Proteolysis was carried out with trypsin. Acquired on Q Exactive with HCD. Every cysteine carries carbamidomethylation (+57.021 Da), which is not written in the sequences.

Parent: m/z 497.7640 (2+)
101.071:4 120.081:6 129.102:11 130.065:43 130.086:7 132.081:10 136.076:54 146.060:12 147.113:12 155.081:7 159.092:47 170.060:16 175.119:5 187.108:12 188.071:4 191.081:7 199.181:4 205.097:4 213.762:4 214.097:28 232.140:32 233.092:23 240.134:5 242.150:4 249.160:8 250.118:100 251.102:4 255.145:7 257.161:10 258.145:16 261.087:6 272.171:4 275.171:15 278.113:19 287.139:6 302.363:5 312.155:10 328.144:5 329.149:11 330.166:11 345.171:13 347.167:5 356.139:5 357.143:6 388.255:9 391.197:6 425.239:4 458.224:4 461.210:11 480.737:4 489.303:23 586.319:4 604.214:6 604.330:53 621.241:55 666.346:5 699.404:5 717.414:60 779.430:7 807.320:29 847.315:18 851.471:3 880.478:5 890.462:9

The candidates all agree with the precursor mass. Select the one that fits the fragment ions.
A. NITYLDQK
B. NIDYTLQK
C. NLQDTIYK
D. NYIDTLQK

Answer: D

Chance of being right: 0.99
Fragment annotation: 101.07 is Q immonium; 129.10 is y1-H2O; 130.09 is y1-NH3; 136.08 is Y immonium; 147.11 is y1; 242.15 is internal-LQ; 250.12 is a2; 257.16 is y2-H2O; 258.15 is y2-NH3; 261.09 is b2-NH3; 275.17 is y2; 278.11 is b2; 312.16 is internal-IDT-H2O; 330.17 is internal-IDT; 388.26 is y3; 391.20 is b3; 458.22 is internal-DTLQ; 489.30 is y4; 586.32 is y5-H2O; 604.33 is y5; 699.40 is y6-H2O; 717.41 is y6; 880.48 is y7